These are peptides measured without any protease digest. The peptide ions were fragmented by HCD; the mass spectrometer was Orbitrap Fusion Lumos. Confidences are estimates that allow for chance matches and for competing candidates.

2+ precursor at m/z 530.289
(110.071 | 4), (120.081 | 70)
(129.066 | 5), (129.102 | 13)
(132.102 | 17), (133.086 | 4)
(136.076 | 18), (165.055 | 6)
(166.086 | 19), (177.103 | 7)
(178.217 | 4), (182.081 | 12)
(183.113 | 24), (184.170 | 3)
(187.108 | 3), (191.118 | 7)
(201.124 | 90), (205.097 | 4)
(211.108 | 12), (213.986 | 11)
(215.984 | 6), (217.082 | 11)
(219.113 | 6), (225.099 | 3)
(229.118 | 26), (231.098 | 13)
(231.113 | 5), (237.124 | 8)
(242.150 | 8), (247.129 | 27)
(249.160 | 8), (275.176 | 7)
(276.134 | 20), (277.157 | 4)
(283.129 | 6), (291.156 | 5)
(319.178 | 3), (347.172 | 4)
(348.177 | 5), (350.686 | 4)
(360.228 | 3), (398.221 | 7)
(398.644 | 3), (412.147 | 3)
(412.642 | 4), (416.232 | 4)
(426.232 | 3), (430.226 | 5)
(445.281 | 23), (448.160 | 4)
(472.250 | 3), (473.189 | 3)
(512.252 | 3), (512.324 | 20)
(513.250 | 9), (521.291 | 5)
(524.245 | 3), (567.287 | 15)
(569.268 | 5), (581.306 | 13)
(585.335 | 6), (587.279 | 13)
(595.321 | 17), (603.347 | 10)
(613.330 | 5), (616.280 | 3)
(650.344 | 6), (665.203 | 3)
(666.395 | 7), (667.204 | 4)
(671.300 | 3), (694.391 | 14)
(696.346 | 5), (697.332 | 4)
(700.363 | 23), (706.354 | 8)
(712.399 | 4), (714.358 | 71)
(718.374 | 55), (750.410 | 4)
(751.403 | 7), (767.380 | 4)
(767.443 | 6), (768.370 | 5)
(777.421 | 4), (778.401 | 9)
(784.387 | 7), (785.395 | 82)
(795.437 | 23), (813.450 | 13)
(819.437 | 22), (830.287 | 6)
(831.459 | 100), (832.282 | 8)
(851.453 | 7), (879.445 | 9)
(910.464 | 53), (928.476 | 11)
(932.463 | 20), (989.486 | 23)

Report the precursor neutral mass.
First m/z − 1.00728, then × 2: 1058.563 Da.

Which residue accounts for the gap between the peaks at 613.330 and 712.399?
The gap is 99.069, which matches valine (V), residue mass 99.068.

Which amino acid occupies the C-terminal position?
Leucine or isoleucine (L/I)

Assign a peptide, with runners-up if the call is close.
EVIDRVTDL, firm

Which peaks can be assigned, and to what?
831.459 → y7
201.124 → a2
718.374 → y6
910.464 → b8-H2O
247.129 → y2
229.118 → b2
795.437 → b7-H2O
700.363 → y6-H2O
132.102 → y1
595.321 → b5-H2O
694.391 → b6-H2O
813.450 → b7
211.108 → b2-H2O
928.476 → b8
603.347 → y5
398.221 → b7-H2O²⁺
585.335 → y5-H2O
613.330 → b5
348.177 → y3
712.399 → b6
350.686 → y6-H2O²⁺
416.232 → y7²⁺
472.250 → internal-DRVT

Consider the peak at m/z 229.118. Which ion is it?
mz=229.118; ion=b2; description=the first 2 residues (EV), charge 1+

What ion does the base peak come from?
Assignment for m/z 831.459: y7, i.e. the last 7 residues (IDRVTDL), charge 1+.

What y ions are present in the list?
y1, y2, y3, y5, y6 and y7.

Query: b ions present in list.
b2, b5, b6, b7 and b8.